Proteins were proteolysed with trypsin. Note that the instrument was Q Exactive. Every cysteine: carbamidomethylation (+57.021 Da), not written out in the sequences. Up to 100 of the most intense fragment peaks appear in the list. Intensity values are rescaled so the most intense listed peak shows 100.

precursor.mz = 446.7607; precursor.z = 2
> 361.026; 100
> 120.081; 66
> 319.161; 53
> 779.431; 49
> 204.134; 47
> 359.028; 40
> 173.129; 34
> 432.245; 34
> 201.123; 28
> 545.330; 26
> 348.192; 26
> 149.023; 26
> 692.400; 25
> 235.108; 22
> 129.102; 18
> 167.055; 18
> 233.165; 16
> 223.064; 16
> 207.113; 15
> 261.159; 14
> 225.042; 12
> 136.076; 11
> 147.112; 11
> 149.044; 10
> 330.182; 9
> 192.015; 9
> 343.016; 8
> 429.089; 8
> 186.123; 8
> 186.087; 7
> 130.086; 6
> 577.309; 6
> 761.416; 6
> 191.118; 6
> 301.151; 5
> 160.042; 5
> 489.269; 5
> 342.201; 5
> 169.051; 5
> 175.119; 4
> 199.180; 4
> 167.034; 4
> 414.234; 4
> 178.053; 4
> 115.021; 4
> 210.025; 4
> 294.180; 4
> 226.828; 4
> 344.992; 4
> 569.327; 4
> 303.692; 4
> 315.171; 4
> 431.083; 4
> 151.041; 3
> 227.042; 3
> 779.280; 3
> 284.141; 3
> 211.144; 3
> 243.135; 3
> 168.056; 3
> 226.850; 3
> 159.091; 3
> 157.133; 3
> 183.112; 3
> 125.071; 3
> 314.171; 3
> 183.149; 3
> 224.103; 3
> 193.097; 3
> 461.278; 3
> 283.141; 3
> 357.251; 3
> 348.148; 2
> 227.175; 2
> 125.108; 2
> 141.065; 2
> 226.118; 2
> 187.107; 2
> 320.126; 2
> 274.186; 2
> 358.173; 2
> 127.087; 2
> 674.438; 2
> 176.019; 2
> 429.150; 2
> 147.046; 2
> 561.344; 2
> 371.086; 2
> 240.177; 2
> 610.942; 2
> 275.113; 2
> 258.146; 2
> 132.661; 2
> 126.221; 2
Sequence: ISFLLDGK (confidence 0.99)
Elemental formula: C42H69N9O12; Theoretical neutral mass: 891.5066 Da; Error: +0.3 ppm; Matched intensity: 56%; Neutral mass: 891.507 Da; Order not fixed by the main ion series: none
Peak annotations:
120.081  Imm-F
129.102  y1-H2O
130.086  y1-NH3
147.112  y1
173.129  a2
183.112  b2-H2O
186.123  y2-H2O
187.107  y2-NH3
199.180  int(LL-CO)
201.123  b2
204.134  y2
207.113  int(SF-CO)
227.175  int(LL)
233.165  int(FL-CO)
235.108  int(SF)
261.159  int(FL)
301.151  y3-H2O
319.161  y3
330.182  b3-H2O
342.201  int(LLD)
348.192  b3
414.234  y4-H2O
432.245  y4
461.278  b4
489.269  int(FLLD)
545.330  y5
692.400  y6
761.416  y7-H2O
779.431  y7